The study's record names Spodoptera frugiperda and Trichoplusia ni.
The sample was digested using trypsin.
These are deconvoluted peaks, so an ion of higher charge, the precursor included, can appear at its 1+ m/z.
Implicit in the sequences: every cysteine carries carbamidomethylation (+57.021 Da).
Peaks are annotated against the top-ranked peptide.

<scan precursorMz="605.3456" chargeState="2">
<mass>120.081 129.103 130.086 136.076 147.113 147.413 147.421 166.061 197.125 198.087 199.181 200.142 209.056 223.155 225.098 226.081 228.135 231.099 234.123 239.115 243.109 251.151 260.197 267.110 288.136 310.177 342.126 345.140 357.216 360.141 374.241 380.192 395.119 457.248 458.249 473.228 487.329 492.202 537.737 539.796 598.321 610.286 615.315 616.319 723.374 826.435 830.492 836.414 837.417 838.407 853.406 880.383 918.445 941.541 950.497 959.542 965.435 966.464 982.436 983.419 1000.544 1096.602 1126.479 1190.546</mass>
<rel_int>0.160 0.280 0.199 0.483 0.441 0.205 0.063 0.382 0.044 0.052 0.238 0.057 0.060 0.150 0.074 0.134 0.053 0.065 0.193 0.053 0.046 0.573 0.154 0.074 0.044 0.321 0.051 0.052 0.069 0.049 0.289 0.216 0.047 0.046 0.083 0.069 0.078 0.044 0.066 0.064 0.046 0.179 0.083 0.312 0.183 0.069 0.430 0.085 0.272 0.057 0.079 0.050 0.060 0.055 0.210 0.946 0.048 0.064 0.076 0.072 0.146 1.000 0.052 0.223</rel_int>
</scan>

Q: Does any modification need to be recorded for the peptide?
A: No, none.

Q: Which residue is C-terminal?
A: Lysine, symbol K.

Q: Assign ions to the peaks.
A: 147.113 -> y1 +K, 260.197 -> y2 +L, 374.241 -> y3 +N, 487.329 -> y4 +I, 830.492 -> y7 +TEI, 959.542 -> y8 +E, 1096.602 -> y9 +H, 251.151 -> b2 +IH, 380.192 -> b3 +E, 610.286 -> b5 +TE, 723.374 -> b6 +I, 950.497 -> b8 +IN, 129.103 -> y1-H2O, 130.086 -> y1-NH3, 357.216 -> y3-NH3, 941.541 -> y8-H2O, 539.796 -> y9-H2O++, 223.155 -> a2, 200.142 -> int. IN-CO, 228.135 -> int. IN, 231.099 -> int. ET, 239.115 -> int. HE-CO, 267.110 -> int. HE, 360.141 -> int. ETE, 473.228 -> int. ETEI

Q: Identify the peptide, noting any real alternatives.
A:
#1 IHETEIINLK [99%]